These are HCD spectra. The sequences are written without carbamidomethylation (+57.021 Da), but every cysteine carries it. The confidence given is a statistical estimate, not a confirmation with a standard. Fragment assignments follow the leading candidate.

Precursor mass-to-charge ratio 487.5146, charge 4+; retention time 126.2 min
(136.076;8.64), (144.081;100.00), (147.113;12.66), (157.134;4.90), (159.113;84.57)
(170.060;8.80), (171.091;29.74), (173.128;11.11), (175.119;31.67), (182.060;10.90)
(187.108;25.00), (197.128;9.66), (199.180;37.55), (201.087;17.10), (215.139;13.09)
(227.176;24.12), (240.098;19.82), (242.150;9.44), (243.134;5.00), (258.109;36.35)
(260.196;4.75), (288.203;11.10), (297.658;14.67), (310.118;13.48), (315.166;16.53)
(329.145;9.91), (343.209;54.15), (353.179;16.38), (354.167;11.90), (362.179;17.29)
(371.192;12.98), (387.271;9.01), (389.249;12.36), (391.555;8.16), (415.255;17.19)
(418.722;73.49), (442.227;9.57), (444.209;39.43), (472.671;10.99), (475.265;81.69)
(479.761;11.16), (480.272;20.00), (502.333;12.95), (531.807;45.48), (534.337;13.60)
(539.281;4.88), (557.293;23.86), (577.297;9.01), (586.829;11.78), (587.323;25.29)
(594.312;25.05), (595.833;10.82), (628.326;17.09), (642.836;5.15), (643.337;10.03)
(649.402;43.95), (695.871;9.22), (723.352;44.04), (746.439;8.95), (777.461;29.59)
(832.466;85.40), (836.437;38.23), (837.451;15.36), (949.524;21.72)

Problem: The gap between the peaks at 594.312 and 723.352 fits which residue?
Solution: The gap amounts to 129.040; the matching residue is glutamate (E) at residue mass 129.043.

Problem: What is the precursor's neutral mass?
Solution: 1946.029 Da, where the mass equals 4 times (m/z − 1.00728).

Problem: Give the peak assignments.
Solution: y1 +R = 175.12, y3 +PA = 343.21, y4 +H = 480.27, y5 +N = 594.31, y5²⁺ = 297.66, y6 +E = 723.35, y6²⁺ = 362.18, y7 +L = 836.44, y7²⁺ = 418.72, y8 +L = 949.52, y8²⁺ = 475.27, y9²⁺ +L = 531.81, y10²⁺ +Q = 595.83, y12²⁺ +AE = 695.87, b2 +SV = 187.11, b3 +Q = 315.17, b4 +E = 444.21, b5 +I = 557.29, b6 +A = 628.33, y6-H2O²⁺ = 353.18, y10-H2O²⁺ = 586.83, y10-NH3²⁺ = 587.32, b5-H2O = 539.28, a2 = 159.11, internal-LL-CO = 199.18, internal-AE = 201.09, internal-EI-CO = 215.14, internal-LL = 227.18, internal-QE-H2O = 240.10, internal-QL = 242.15, internal-EI = 243.13, internal-QE = 258.11, internal-AEQ = 329.15, internal-QEI = 371.19, internal-QEIA = 442.23

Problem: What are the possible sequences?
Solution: SVQEIAEQLLLENHPAR (confident, 99%)

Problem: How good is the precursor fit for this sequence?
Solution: The calculated m/z equals 487.5128; accordingly, the error equals +3.7 ppm.

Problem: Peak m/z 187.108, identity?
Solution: The ion b2 gives the peak at m/z 187.108; it corresponds to the first 2 residues (SV), charge 1+.

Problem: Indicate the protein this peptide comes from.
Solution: Dystonin (DST, Q03001), residues 757 to 773.